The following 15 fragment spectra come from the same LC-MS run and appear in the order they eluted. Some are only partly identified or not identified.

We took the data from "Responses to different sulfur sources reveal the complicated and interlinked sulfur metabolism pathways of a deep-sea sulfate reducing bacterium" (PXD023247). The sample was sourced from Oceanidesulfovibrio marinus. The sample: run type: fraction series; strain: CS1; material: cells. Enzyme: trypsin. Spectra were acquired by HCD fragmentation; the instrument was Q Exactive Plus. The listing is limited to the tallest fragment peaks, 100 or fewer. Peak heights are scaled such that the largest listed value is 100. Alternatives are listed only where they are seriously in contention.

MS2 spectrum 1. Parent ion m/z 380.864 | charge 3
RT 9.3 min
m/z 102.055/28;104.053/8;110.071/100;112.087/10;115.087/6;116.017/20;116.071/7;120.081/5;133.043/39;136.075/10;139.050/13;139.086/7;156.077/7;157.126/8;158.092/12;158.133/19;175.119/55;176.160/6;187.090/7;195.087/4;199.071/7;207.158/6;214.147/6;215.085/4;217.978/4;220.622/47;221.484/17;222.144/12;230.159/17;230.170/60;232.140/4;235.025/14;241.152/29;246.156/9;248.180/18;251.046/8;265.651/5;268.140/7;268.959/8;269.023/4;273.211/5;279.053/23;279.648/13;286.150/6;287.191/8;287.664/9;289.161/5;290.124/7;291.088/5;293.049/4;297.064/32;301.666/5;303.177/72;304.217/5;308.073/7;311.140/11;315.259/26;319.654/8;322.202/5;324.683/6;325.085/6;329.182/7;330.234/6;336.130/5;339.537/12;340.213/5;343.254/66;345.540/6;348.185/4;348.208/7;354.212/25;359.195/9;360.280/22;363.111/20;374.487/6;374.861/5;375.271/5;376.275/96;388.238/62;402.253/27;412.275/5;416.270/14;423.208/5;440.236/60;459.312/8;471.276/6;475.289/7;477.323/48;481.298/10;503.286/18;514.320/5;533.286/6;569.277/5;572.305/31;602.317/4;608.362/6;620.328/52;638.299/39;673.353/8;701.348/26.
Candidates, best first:
  (tmt)-IC(cam)S(-h2o)EHGAR (prob. 0.85)
  another sequence or form (prob. 0.15)
Marked peaks: [(102.06, "E immonium"), (110.07, "H immonium"), (112.09, "R-NH3 immonium"), (133.04, "C(cam) immonium"), (158.09, "y1-NH3"), (175.12, "y1"), (220.62, "y4++"), (230.17, "intact tag"), (246.16, "y2"), (286.15, "y3-NH3"), (303.18, "y3"), (311.14, "y6-NH3++"), (315.26, "a1"), (319.65, "y6++"), (336.13, "internal S(-h2o)EH"), (343.25, "b1"), (374.86, "p-H2O+++"), (423.21, "y4-NH3"), (440.24, "y4"), (475.29, "a2"), (503.29, "b2"), (569.28, "y5"), (572.31, "b3"), (638.30, "y6"), (673.35, "a4"), (701.35, "b4")]

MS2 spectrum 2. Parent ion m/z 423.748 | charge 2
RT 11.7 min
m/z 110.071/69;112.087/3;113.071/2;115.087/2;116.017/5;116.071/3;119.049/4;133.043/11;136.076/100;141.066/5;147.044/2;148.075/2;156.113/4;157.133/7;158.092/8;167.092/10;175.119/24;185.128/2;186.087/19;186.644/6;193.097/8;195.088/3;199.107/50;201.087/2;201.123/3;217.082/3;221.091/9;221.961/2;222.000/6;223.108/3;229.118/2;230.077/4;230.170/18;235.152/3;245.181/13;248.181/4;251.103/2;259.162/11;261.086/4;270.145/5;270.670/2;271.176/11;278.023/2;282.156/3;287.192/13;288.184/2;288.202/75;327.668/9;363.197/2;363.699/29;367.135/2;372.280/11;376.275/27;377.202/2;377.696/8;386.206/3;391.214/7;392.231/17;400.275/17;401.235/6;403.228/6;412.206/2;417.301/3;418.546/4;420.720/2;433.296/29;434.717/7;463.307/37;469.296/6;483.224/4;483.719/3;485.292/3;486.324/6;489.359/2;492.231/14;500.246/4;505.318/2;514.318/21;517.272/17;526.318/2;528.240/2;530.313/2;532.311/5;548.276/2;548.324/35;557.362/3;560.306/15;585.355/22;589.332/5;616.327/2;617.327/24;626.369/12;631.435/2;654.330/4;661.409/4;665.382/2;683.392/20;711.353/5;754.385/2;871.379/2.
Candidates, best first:
  GGALDGK(tmt) (prob. 0.55)
  another sequence or form (prob. 0.45)
Marked peaks: [(158.09, "a3"), (186.09, "b3"), (230.17, "intact tag"), (376.28, "y1"), (433.30, "y2"), (530.31, "y3-H2O"), (548.32, "y3"), (661.41, "y4")]

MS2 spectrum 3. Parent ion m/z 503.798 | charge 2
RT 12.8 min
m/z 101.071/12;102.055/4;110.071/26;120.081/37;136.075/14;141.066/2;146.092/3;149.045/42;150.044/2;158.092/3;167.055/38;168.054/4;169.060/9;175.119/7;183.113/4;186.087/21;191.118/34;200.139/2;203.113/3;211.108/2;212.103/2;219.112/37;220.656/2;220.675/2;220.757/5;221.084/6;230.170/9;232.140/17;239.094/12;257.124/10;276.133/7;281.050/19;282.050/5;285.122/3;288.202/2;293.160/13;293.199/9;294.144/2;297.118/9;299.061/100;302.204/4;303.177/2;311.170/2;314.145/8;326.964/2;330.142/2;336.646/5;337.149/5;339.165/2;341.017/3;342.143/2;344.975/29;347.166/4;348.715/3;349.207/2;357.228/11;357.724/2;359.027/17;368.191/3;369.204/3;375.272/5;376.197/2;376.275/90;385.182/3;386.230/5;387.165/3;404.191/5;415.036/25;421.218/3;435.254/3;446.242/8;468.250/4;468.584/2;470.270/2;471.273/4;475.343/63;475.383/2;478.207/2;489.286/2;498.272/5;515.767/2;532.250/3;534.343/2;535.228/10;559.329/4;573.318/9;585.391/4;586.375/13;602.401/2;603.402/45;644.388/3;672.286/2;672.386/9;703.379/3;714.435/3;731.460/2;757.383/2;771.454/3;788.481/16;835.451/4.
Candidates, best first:
  FAGQQVK(tmt) (prob. 0.95)
Marked peaks: [(101.07, "Q immonium"), (120.08, "F immonium"), (191.12, "a2"), (219.11, "b2"), (230.17, "intact tag"), (257.12, "internal AGQ"), (276.13, "b3"), (314.15, "internal GQQ"), (357.72, "y4-NH3++"), (376.20, "a4"), (376.28, "y1"), (385.18, "internal AGQQ"), (386.23, "y5-NH3++"), (387.17, "b4-NH3"), (404.19, "b4"), (475.34, "y2"), (532.25, "b5"), (585.39, "y3-H2O"), (586.38, "y3-NH3"), (603.40, "y3"), (714.44, "y4-NH3"), (731.46, "y4"), (771.45, "y5-NH3"), (788.48, "y5")]

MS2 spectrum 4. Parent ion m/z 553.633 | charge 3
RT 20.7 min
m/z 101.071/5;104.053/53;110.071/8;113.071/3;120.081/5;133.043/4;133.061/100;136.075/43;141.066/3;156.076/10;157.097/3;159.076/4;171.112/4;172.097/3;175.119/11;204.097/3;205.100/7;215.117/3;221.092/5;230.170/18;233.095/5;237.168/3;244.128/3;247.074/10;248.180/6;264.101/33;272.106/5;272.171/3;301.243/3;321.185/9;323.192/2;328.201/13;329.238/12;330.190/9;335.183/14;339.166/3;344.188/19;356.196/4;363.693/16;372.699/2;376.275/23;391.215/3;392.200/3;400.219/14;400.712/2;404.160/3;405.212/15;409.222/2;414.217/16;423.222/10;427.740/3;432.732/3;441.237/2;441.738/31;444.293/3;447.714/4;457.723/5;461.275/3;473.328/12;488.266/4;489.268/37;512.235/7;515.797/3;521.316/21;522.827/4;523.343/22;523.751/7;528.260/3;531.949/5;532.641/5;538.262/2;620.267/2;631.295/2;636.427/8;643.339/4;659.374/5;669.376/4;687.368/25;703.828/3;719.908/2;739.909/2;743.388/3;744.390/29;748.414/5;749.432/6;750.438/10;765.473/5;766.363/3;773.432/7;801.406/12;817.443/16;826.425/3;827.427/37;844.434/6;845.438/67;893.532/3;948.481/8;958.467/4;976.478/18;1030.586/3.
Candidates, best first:
  YGTGHLHQELFK(tmt) (prob. 0.90)
Marked peaks: [(101.07, "Q immonium"), (110.07, "H immonium"), (120.08, "F immonium"), (136.08, "Y immonium"), (221.09, "b2"), (230.17, "intact tag"), (376.28, "y1"), (447.71, "b8++"), (512.24, "b9++"), (515.80, "y6++"), (523.34, "y2"), (636.43, "y3"), (669.38, "y9++"), (719.91, "y10++"), (748.41, "y11++"), (765.47, "y4"), (766.36, "b7"), (893.53, "y5"), (1030.59, "y6")]

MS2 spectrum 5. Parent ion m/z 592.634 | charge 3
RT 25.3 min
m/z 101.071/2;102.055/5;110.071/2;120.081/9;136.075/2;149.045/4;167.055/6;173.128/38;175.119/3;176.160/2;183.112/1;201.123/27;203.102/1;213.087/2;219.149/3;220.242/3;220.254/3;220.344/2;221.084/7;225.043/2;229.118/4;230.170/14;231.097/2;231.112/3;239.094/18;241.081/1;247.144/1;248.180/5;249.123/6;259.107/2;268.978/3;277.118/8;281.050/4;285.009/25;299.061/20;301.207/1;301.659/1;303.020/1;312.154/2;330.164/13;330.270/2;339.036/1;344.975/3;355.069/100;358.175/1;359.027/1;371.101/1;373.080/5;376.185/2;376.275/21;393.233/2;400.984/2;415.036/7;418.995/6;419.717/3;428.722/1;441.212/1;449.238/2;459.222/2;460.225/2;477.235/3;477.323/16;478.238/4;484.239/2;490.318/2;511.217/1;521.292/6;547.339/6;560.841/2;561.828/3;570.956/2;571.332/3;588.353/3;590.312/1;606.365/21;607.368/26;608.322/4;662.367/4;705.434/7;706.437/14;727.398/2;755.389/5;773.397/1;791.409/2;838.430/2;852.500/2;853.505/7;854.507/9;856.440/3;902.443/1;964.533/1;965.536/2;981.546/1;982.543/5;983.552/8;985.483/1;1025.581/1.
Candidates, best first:
  (tmt)-YAGSFTEEDGNK(tmt) (prob. 0.90)
Marked peaks: [(102.06, "E immonium"), (120.08, "F immonium"), (136.08, "Y immonium"), (230.17, "intact tag"), (376.28, "y1"), (393.23, "b1"), (490.32, "y2"), (521.29, "b3"), (547.34, "y3"), (590.31, "b4-H2O"), (608.32, "b4"), (662.37, "y4"), (727.40, "a5"), (755.39, "b5"), (773.40, "y5-H2O"), (791.41, "y5"), (838.43, "b6-H2O"), (856.44, "b6"), (902.44, "y6-H2O"), (985.48, "b7")]

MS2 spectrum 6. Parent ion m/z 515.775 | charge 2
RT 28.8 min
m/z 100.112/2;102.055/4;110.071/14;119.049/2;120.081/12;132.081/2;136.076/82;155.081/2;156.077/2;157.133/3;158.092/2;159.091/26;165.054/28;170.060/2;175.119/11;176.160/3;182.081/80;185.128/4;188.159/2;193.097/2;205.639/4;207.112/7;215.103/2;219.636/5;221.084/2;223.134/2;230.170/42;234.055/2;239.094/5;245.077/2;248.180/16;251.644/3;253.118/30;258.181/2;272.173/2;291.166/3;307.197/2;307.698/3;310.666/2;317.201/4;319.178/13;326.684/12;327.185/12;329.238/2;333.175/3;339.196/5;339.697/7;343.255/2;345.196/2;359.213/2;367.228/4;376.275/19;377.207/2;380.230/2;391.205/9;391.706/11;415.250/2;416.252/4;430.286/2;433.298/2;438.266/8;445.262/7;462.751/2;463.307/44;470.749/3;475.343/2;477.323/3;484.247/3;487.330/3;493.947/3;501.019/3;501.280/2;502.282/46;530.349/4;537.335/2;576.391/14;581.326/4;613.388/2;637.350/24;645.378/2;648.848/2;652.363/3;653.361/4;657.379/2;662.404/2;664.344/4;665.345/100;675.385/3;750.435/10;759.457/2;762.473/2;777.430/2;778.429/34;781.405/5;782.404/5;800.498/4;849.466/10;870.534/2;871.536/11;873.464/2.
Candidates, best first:
  (tmt)-SQGYIAY (prob. 0.95)
Marked peaks: [(136.08, "Y immonium"), (157.13, "internal IA-CO"), (182.08, "y1"), (185.13, "internal IA"), (230.17, "intact tag"), (253.12, "y2"), (317.20, "b1"), (445.26, "b2"), (502.28, "b3"), (637.35, "a4"), (665.35, "b4"), (750.44, "a5"), (778.43, "b5"), (849.47, "b6")]

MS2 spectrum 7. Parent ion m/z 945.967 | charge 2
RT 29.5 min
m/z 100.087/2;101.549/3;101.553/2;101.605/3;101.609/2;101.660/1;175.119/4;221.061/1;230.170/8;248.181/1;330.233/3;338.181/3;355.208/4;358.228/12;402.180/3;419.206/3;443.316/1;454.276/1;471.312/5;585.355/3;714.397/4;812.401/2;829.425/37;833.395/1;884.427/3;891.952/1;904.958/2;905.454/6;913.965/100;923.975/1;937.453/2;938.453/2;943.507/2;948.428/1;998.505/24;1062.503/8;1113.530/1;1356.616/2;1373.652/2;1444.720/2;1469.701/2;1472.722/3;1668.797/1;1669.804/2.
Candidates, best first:
  (tmt)-QLNEDPW(diox)TQVPM(ox)R (prob. 0.85)
  another sequence or form (prob. 0.15)
Marked peaks: [(175.12, "y1"), (230.17, "intact tag"), (330.23, "a1"), (355.21, "y3-CH4SO"), (358.23, "b1"), (402.18, "y3-NH3"), (419.21, "y3"), (443.32, "a2"), (454.28, "y4-CH4SO"), (471.31, "b2"), (585.36, "b3"), (714.40, "b4"), (812.40, "b5-NH3"), (829.43, "b5"), (913.97, "p-CH4SO++"), (937.45, "p-NH3++"), (948.43, "y7-NH3"), (998.51, "y8-CH4SO"), (1062.50, "y8"), (1113.53, "y9-CH4SO"), (1356.62, "b9-NH3"), (1373.65, "b9"), (1444.72, "a10"), (1469.70, "y12-CH4SO"), (1472.72, "b10")]

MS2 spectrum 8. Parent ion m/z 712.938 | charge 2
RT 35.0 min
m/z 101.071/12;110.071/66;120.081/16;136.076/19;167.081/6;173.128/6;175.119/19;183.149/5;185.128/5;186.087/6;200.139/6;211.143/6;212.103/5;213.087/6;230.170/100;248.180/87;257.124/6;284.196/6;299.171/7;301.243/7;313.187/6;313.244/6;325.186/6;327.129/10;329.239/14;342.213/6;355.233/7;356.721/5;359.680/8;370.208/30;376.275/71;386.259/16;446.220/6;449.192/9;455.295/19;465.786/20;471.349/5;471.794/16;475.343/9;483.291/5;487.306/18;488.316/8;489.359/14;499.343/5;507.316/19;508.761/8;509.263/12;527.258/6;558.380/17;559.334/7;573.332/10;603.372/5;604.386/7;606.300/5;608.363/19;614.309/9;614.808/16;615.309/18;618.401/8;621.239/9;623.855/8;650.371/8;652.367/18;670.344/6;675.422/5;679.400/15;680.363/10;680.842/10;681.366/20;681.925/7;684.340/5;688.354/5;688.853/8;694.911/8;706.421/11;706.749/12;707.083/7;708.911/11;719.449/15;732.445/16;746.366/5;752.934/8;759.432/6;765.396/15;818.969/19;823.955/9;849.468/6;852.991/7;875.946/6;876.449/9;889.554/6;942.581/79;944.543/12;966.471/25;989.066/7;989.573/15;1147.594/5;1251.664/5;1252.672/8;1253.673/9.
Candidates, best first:
  LAQGIPLGAEVK(tmt) (prob. 0.99)
Marked peaks: [(101.07, "Q immonium"), (185.13, "b2"), (230.17, "intact tag"), (313.19, "b3"), (342.21, "a4"), (370.21, "b4"), (376.28, "y1"), (455.30, "a5"), (471.79, "y7++"), (475.34, "y2"), (483.29, "b5"), (604.39, "y3"), (675.42, "y4"), (732.45, "y5"), (942.58, "y7")]

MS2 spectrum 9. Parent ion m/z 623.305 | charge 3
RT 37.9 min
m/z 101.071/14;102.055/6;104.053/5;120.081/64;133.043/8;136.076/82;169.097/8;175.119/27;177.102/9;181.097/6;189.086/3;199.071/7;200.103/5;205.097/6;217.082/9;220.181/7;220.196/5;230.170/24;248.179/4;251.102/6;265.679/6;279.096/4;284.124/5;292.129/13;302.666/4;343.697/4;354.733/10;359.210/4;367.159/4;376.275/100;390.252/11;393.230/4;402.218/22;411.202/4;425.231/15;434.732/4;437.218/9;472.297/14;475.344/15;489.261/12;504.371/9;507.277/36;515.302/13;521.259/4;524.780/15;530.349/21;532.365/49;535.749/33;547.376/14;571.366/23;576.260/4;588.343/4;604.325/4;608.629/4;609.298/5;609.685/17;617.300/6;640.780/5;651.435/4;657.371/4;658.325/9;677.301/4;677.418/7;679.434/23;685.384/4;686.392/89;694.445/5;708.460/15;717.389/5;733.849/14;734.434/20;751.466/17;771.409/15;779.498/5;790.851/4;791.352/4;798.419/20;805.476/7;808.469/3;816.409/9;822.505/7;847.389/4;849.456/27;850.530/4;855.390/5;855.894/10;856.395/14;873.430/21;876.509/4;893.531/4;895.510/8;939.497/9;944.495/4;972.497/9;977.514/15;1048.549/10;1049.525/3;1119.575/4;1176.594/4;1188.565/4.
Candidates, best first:
  (tmt)-GDIPADMAEEAQTLR and a sodium ion in place of a proton (+21.982 Da), position not fixed by the fragments (prob. 0.35)
  another sequence or form (prob. 0.65)
Marked peaks: [(101.07, "Q immonium"), (102.06, "E immonium"), (104.05, "M immonium"), (175.12, "y1"), (230.17, "intact tag"), (402.22, "b2"), (515.30, "b3"), (535.75, "y9++"), (588.34, "y5"), (617.30, "p-H2O+++"), (677.30, "y12++"), (717.39, "y6"), (733.85, "y13++"), (798.42, "b6")]

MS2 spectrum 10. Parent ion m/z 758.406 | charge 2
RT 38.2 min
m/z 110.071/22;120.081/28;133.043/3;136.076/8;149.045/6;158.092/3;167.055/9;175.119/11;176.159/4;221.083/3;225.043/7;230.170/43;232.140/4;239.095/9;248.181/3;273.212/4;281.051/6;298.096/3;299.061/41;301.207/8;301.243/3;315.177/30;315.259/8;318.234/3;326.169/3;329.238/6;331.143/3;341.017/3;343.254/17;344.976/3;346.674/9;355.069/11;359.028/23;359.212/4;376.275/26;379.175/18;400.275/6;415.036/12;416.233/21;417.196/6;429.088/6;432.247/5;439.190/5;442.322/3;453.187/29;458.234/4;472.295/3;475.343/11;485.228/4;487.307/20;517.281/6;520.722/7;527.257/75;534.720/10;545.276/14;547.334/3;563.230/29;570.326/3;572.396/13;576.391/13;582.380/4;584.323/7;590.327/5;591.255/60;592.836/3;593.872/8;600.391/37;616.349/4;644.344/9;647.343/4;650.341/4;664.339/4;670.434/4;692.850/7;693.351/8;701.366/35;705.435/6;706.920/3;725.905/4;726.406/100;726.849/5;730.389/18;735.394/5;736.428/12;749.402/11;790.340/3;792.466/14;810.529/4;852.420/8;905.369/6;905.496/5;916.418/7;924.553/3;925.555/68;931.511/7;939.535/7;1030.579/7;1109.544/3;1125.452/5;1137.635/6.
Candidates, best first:
  (tmt)-LGSIPIDPDM(ox)GR (prob. 0.99)
Marked peaks: [(158.09, "y1-NH3"), (175.12, "y1"), (230.17, "intact tag"), (232.14, "y2"), (315.18, "y3-CH4SO"), (315.26, "a1"), (326.17, "internal PID"), (343.25, "b1"), (379.18, "y3"), (400.28, "b2"), (487.31, "b3"), (527.26, "y5-CH4SO"), (572.40, "a4"), (582.38, "b4-H2O"), (591.26, "y5"), (600.39, "b4"), (726.41, "p-CH4SO++"), (749.40, "p-H2O++"), (810.53, "b6"), (852.42, "y8-CH4SO"), (916.42, "y8"), (925.56, "b7"), (1137.64, "b9")]

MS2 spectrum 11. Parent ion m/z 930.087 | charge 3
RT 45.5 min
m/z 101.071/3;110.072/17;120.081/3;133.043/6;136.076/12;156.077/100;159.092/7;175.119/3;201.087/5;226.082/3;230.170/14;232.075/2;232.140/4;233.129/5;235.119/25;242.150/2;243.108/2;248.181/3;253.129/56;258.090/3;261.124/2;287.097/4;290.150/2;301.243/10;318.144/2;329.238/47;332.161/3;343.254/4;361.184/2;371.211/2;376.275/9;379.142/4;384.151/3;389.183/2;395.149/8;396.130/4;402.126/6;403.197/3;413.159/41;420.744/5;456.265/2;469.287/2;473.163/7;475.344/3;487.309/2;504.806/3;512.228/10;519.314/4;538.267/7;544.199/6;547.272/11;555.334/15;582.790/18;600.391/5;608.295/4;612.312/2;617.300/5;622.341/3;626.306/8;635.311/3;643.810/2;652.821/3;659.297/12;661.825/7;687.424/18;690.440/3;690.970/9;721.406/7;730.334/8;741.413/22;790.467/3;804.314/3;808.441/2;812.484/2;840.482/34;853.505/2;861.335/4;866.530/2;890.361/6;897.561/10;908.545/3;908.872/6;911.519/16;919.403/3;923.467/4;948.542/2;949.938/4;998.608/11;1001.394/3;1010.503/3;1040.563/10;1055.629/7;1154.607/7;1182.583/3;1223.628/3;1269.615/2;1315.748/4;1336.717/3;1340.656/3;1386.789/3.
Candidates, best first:
  (tmt)-ILYAYSESLYDC(cam)C(cam)GGAAC(cam)AAEGR with an M+2 precursor (prob. 0.30)
  another sequence or form (prob. 0.70)
Marked peaks: [(133.04, "C(cam) immonium"), (136.08, "Y immonium"), (175.12, "y1"), (230.17, "intact tag"), (232.14, "y2"), (343.25, "b1"), (361.18, "y3"), (690.44, "b4"), (853.51, "b5"), (919.40, "y10")]

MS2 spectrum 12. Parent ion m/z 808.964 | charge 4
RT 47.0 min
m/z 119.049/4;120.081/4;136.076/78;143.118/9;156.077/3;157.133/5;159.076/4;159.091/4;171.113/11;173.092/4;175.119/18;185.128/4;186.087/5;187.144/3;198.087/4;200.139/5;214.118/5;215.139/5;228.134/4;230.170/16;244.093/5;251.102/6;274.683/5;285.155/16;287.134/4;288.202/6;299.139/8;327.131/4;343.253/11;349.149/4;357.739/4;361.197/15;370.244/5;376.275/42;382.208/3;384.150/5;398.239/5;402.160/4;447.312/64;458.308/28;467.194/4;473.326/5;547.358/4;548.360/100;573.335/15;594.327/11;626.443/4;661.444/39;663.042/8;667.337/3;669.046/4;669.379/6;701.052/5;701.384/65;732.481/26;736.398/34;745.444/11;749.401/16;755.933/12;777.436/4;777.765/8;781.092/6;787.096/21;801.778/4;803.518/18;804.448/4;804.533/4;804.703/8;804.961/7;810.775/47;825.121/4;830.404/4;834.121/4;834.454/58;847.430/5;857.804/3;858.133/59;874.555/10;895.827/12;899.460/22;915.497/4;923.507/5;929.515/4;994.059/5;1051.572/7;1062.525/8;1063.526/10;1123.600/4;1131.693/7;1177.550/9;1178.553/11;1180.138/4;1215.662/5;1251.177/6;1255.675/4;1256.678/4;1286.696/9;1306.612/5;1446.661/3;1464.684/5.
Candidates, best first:
  (tmt)-TTLREELDK(tmt)ELAEN(deam)GSIAAALTAK(tmt) (prob. 0.98)
Marked peaks: [(157.13, "internal LA-CO"), (173.09, "internal TA"), (185.13, "internal LA"), (187.14, "internal TL-CO"), (214.12, "internal AAA"), (215.14, "internal TL"), (230.17, "intact tag"), (274.68, "y3++"), (357.74, "y5-H2O++"), (376.28, "y1"), (447.31, "y2"), (548.36, "y3"), (594.33, "b8++"), (661.44, "y4"), (663.04, "b13+++"), (701.38, "b14+++"), (732.48, "y5"), (749.40, "b16+++"), (787.10, "b17+++"), (801.78, "y19+++"), (803.52, "y6"), (804.70, "p-NH3++++"), (804.96, "p-NH3++++ isotope"), (810.78, "b18+++"), (834.45, "b19+++"), (858.13, "b20+++"), (874.56, "y7"), (895.83, "b21+++"), (929.52, "b22+++"), (994.06, "b13++"), (1051.57, "b14++"), (1123.60, "b16++"), (1131.69, "y10"), (1180.14, "b17++"), (1215.66, "b18++"), (1251.18, "b19++"), (1286.70, "b20++")]

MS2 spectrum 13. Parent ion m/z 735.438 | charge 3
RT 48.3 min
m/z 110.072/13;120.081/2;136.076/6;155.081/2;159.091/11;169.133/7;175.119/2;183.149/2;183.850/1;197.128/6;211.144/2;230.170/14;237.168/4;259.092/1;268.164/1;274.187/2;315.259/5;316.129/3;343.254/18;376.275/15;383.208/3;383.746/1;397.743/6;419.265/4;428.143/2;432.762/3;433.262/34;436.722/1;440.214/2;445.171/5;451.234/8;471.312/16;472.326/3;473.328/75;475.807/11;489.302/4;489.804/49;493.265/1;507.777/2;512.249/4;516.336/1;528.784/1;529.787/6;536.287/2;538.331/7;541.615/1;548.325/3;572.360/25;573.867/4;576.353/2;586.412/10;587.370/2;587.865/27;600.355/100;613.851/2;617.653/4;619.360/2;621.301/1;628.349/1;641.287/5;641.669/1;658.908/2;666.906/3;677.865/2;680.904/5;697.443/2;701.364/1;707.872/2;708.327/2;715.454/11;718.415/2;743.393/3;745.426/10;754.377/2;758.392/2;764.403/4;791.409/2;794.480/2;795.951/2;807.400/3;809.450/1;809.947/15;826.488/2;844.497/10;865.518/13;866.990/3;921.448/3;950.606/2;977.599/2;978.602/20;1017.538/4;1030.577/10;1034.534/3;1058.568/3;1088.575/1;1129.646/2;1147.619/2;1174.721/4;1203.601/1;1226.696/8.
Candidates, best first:
  (tmt)-ARYTAAIPVWEELPK(tmt) with an M+2 precursor (prob. 0.90)
Marked peaks: [(136.08, "Y immonium"), (159.09, "W immonium"), (230.17, "intact tag"), (237.17, "y2++"), (376.28, "y1"), (383.21, "internal PVW"), (445.17, "internal WEE"), (473.33, "y2"), (512.25, "internal PVWE"), (586.41, "y3"), (613.85, "y8++"), (697.44, "y4-H2O"), (715.45, "y4"), (754.38, "internal PVWEEL"), (826.49, "y5-H2O"), (844.50, "y5"), (1030.58, "y6"), (1129.65, "y7"), (1226.70, "y8")]

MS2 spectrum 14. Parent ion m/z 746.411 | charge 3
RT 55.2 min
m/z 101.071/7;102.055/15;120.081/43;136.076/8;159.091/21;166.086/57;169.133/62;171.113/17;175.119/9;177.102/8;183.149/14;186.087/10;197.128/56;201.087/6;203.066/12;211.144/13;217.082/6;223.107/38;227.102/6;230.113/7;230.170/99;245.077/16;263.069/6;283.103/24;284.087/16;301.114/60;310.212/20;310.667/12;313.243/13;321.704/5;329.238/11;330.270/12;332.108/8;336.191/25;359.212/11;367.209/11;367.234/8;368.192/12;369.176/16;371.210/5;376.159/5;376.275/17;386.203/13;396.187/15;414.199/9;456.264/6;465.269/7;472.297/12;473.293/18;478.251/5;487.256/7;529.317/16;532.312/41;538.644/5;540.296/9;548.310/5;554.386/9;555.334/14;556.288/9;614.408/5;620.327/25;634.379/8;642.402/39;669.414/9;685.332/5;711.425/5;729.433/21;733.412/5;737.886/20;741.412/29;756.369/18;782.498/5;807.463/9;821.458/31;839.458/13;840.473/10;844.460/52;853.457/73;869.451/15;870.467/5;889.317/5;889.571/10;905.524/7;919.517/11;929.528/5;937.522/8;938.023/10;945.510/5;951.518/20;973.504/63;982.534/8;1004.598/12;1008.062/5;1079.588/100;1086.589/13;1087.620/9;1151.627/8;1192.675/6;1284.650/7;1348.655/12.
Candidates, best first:
  (tmt)-ELGLSDELM(ox)DK(tmt)PVLGF (prob. 0.99)
Marked peaks: [(102.06, "E immonium"), (120.08, "F immonium"), (166.09, "y1"), (223.11, "y2"), (230.17, "intact tag"), (310.21, "internal PVL"), (332.11, "internal SDE"), (336.19, "y3"), (359.21, "b1"), (367.23, "internal PVLG"), (472.30, "b2"), (529.32, "b3"), (532.31, "y5"), (554.39, "internal K(tmt)PV"), (614.41, "a4"), (620.33, "internal M(ox)DK(tmt)"), (642.40, "b4"), (669.41, "internal DK(tmt)PV"), (711.43, "b5-H2O"), (729.43, "b5"), (733.41, "internal LM(ox)DK(tmt)"), (844.46, "b6"), (853.46, "b11++"), (889.57, "y6"), (945.51, "a7"), (951.52, "b13++"), (973.50, "b7"), (1004.60, "y7"), (1008.06, "b14++"), (1086.59, "b8"), (1151.63, "y8"), (1284.65, "b10-CH4SO"), (1348.66, "b10")]

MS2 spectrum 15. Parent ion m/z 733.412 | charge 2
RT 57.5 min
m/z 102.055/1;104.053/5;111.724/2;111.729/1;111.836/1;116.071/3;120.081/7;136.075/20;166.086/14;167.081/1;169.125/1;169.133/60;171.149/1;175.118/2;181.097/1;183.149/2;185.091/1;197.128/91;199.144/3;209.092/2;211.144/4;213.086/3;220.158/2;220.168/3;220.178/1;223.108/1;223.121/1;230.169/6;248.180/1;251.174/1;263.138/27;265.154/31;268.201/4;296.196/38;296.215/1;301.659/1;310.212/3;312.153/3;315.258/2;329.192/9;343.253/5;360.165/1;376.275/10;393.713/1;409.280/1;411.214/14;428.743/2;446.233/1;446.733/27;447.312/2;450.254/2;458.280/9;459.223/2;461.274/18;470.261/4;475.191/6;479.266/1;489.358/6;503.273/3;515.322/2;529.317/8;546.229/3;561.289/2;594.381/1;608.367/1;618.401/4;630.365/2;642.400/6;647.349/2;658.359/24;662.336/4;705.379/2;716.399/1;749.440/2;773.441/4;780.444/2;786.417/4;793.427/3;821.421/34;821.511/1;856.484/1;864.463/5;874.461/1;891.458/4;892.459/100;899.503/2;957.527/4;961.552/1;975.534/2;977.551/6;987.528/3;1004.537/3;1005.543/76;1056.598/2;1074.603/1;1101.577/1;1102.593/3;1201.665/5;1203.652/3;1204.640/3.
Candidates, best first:
  (tmt)-LDAEYALPVVF (prob. 0.99)
Marked peaks: [(102.06, "E immonium"), (120.08, "F immonium"), (136.08, "Y immonium"), (166.09, "y1"), (169.13, "internal PV-CO"), (171.15, "internal VV-CO"), (183.15, "internal LP-CO"), (197.13, "internal PV"), (199.14, "internal VV"), (211.14, "internal LP"), (230.17, "intact tag"), (265.15, "y2"), (296.20, "internal PVV"), (310.21, "internal LPV"), (315.26, "a1"), (343.25, "b1"), (409.28, "internal LPVV"), (458.28, "b2"), (461.27, "y4"), (529.32, "b3"), (630.37, "a4"), (658.36, "b4"), (793.43, "a5"), (821.42, "b5"), (864.46, "a6"), (892.46, "b6"), (977.55, "a7"), (987.53, "b7-H2O"), (1005.54, "b7"), (1074.60, "a8"), (1102.59, "b8"), (1201.67, "b9")]